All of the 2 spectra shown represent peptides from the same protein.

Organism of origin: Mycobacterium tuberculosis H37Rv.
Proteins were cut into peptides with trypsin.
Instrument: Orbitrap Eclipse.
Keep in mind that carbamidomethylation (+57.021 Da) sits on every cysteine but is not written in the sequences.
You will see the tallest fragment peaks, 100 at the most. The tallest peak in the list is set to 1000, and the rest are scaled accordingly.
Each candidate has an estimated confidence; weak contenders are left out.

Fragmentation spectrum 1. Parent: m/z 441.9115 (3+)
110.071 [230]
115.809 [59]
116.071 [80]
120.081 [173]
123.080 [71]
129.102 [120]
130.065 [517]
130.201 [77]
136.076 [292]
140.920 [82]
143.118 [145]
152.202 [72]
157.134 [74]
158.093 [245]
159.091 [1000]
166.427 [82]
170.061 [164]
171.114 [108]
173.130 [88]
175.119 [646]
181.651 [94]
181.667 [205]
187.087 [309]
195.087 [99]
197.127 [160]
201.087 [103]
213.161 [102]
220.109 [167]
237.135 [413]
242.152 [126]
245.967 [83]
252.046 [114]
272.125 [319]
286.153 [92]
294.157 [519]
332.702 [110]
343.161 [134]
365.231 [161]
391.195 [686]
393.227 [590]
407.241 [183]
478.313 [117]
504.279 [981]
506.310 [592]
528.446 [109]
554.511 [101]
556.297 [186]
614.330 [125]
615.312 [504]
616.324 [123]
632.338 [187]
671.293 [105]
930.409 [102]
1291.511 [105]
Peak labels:
- 175.12: y1
- 391.20: y3
- 504.28: y4
- 632.34: y5
- 237.14: b2
- 294.16: b3
- 393.23: b4
- 506.31: b5
- 158.09: y1-NH3
- 286.15: y2-H2O
- 614.33: y5-H2O
- 615.31: y5-NH3
- 365.23: a4
- 478.31: a5
- 195.09: int(HG)
- 213.16: int(VL)
- 242.15: int(QL)
- 407.24: int(HGVL)
- 110.07: immonium H
- 159.09: immonium W
Candidate: VHGVLWQLSER
Reliability: 0.99

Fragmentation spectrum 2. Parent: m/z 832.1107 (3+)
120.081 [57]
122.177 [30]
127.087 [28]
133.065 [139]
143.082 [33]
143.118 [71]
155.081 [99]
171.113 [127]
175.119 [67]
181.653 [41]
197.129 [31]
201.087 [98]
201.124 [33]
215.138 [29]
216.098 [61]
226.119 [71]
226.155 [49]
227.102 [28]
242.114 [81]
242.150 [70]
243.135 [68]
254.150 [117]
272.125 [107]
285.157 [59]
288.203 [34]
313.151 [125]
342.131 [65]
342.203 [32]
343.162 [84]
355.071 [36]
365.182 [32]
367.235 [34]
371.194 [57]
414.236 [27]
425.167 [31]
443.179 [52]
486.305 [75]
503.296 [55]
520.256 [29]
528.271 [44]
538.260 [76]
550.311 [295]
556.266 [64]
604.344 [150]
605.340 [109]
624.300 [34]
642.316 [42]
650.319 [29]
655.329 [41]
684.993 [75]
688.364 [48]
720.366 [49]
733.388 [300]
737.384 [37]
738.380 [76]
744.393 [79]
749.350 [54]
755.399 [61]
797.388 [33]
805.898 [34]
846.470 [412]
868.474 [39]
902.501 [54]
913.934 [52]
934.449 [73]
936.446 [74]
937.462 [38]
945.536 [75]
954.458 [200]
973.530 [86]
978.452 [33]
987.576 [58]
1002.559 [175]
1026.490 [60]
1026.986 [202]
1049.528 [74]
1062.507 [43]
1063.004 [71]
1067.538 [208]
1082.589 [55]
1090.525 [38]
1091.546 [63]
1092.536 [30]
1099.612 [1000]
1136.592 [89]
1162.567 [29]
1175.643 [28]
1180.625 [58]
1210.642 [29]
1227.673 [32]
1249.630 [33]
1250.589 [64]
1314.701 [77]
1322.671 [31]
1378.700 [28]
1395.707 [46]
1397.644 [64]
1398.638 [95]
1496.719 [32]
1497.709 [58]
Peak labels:
- 175.12: y1
- 288.20: y2
- 503.30: y4
- 604.34: y5
- 733.39: y6
- 846.47: y7
- 945.54: y8
- 1002.56: y9
- 1099.61: y10
- 550.31: y10^2
- 1227.67: y11
- 1314.70: y12
- 1175.64: y22^2
- 242.11: b3
- 313.15: b4
- 538.26: b6
- 738.38: b8
- 954.46: b10
- 1067.54: b11
- 1180.63: b12
- 1395.71: b14
- 1082.59: y10-NH3
- 1210.64: y11-NH3
- 605.34: y11-H2O^2
- 520.26: b6-H2O
- 720.37: b8-H2O
- 936.45: b10-H2O
- 1049.53: b11-H2O
- 1378.70: b14-NH3
- 285.16: a4
- 127.09: int(GP-CO)
- 155.08: int(GP)
- 201.12: int(SL)
- 215.14: int(EL-CO)
- 216.10: int(QS)
- 226.12: int(PQ)
- 243.14: int(EL)
- 254.15: int(PGV)
- 342.20: int(VIE)
- 367.24: int(PGVI)
Candidate: SGPAPQSLSELLSQPGVIETSQLR
Reliability: 0.99
Likely interfering peptide: VAAEAPEDTIVFCGVHFMAETAK [z=3] - b2 171.11, b3 242.15, b4 371.19, y6 650.32, y7 797.39, y8 934.45, y12 1397.64

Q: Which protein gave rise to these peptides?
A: Phage-related replication protein (Rv0923c, I6XWK6).

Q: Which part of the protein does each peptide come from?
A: VHGVLWQLSER (58-68), SGPAPQSLSELLSQPGVIETSQLR (155-178).

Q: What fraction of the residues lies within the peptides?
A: 35 of 354 amino acid residues (10%).